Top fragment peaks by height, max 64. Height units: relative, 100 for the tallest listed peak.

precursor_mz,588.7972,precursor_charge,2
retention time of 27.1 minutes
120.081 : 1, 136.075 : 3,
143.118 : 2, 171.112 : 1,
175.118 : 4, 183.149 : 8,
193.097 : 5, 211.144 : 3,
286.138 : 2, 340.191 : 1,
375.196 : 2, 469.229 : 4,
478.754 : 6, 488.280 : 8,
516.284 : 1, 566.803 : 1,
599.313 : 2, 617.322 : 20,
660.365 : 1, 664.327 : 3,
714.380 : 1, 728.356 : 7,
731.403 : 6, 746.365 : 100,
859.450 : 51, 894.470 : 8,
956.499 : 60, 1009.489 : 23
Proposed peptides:
1) GYPIEEIAER - 0.99
Mods: none
Molecular formula: C52H81N13O18
Calculated mass: 1175.5823 Da
Explained intensity: 85%
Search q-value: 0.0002
Observed mass: 1175.580 Da
Marked peaks:
y6: 746.37
y8: 956.50
y7: 859.45
y5: 617.32
y4: 488.28
internal-PI-CO: 183.15
y6-H2O: 728.36
y8^2+: 478.75
a2: 193.10
y1: 175.12
internal-PIEE: 469.23
immonium Y: 136.08
internal-PI: 211.14
y3: 375.20
y5-H2O: 599.31

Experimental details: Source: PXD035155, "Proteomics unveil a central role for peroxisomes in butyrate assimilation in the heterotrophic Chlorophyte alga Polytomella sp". organism=Polytomella sp. SAG 198.80. Sample conditions: strain: SAG 198.80; material: cells; medium: HBP medium with butyrate (1 gC/L); time: exponential growth phase. Digestion was done with trypsin. Spectrometer: Q Exactive HF.